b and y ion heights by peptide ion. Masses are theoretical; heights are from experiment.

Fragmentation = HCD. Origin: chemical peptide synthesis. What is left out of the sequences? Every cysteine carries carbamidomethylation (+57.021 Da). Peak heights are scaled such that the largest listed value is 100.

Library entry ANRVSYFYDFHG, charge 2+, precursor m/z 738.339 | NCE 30
213.0982	63	y2
342.1884	5	b3
360.1666	31	y3
441.2568	3	b4
475.1936	6	y4
528.2889	3	b5
558.7591	7	b9++
632.2933	2	b10++
638.2569	4	y5
691.3522	7	b6
700.8228	18	b11++
785.3253	4	y6
838.4206	12	b7
1001.4839	7	b8
1035.4207	3	y8
1116.5109	100	b9
1134.4891	2	y9
1263.5793	51	b10

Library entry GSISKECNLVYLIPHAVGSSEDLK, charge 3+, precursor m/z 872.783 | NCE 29
147.1128	13	y1
258.1448	4	b3
260.1969	25	y2
345.1768	6	b4
375.2238	4	y3
438.6976	3	b8++
473.2718	3	b5
495.2397	15	b9++
521.7618	15	y10++
544.7739	10	b10++
570.2882	56	y11++
591.2985	3	y5
602.3144	5	b6
626.3055	13	b11++
678.3304	4	y6
682.8476	5	b12++
735.3519	17	y7
762.3451	2	b7
764.9039	2	y14++
834.4203	18	y8
876.3880	8	b8
891.9640	4	b16++
905.4575	26	y9
989.4720	15	b9
1008.0170	5	y18++
1042.5164	10	y10
1072.5382	8	y19++
1088.5405	23	b10
1121.5623	8	b21++
1136.5857	3	y20++
1139.5691	100	y11
1179.0757	6	b22++
1180.1018	9	y21++
1235.6178	5	b23++
1251.6038	17	b11
1252.6532	16	y12
1364.6879	16	b12
1477.7720	11	b13
1528.8005	8	y14

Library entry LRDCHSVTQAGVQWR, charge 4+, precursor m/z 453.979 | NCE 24
175.1190	7	y1
245.1321	7	y3++
294.6663	5	y4++
323.1770	2	y5++
323.8239	1	b8+++
341.6581	1	b5++
358.6956	2	y6++
361.1983	28	y2
366.5101	5	b9+++
385.1741	6	b6++
385.2194	2	b3
390.1891	6	b10+++
409.1963	4	b11+++
434.7083	9	b7++
485.2322	22	b8++
489.2568	100	y3
549.2615	64	b9++
584.7800	24	b10++
588.3253	21	y4
613.2908	100	b11++
645.3467	34	y5
662.8250	7	b12++
682.3090	3	b5
716.3839	10	y6
726.8542	1	b13++
769.3410	2	b6
868.4094	5	b7
969.4571	2	b8

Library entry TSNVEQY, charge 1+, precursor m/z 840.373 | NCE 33
182.0812	35	y1
189.0870	22	b2
303.1299	100	b3
310.1397	25	y2
402.1983	75	b4
531.2409	32	b5

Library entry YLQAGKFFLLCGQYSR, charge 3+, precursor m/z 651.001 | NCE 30
175.1190	5	y1
262.1510	6	y2
277.1547	25	b2
385.6661	13	y6++
405.2133	14	b3
425.2143	16	y3
442.2082	5	y7++
476.2504	5	b4
478.2554	3	b8++
533.2719	2	b5
553.2729	18	y4
610.2944	63	y5
661.3668	2	b6
709.8661	5	y11++
738.3768	18	y12++
770.3250	100	y6
773.8954	30	y13++
808.4352	6	b7
837.9247	31	y14++
883.4091	50	y7
894.4667	7	y15++
955.5036	12	b8
996.4931	21	y8
1068.5876	13	b9
1143.5615	18	y9
1181.6718	4	b10
1290.6300	19	y10
1475.7463	1	y12

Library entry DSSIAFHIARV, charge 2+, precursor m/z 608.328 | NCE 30
203.0663	9	b2
274.1874	8	y2
290.0983	25	b3
298.1874	14	y5++
345.2245	25	y3
371.7216	14	y6++
403.1823	15	b4
407.2401	31	y7++
458.3085	32	y4
463.7822	22	y8++
474.2195	18	b5
507.2982	30	y9++
549.7881	16	b10++
550.8142	23	y10++
595.3674	72	y5
621.2878	4	b6
742.4359	72	y6
758.3468	12	b7
813.4730	100	y7
871.4308	5	b8
926.5571	13	y8
942.4680	2	b9
1013.5891	9	y9